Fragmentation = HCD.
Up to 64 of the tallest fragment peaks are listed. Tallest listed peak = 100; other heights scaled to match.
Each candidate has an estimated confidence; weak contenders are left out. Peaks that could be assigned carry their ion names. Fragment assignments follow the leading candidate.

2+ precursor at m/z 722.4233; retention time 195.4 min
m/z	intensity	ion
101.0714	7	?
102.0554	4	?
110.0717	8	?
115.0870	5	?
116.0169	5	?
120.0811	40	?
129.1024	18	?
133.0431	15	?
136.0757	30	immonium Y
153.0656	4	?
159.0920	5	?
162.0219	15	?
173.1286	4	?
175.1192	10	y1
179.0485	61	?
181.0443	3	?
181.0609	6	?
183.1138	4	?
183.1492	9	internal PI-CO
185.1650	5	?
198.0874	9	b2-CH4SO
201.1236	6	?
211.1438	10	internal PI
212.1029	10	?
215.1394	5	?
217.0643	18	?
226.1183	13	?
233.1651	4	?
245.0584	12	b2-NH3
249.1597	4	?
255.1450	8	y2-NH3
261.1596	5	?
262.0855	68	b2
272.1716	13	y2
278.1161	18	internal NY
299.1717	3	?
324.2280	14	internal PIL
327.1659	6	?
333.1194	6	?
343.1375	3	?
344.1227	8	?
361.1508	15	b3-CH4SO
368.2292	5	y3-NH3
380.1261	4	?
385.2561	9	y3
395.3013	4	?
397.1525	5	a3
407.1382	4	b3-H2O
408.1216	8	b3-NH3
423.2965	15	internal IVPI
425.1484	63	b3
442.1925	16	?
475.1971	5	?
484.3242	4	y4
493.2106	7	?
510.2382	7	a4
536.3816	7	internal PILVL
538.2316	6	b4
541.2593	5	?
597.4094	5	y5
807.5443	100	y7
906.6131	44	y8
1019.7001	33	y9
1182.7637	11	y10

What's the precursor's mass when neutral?
The neutral mass is 1442.832 Da, from (m/z − 1.00728) × 2.

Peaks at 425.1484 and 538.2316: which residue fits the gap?
That is a gap of 113.0832, so it matches leucine or isoleucine (L/I) (residue mass 113.0841).

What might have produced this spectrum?
1. M[Oxidation]NYIVPILVLPR (confidence 99%)

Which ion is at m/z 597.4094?
The peak at m/z 597.4094 is assigned to y5, which represents the last 5 residues (LVLPR), charge 1+.

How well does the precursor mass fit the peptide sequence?
The theoretical m/z is 722.4232, which gives an error of +0.1 ppm.

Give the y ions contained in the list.
y1, y2, y3, y4, y5, y7, y8, y9 and y10.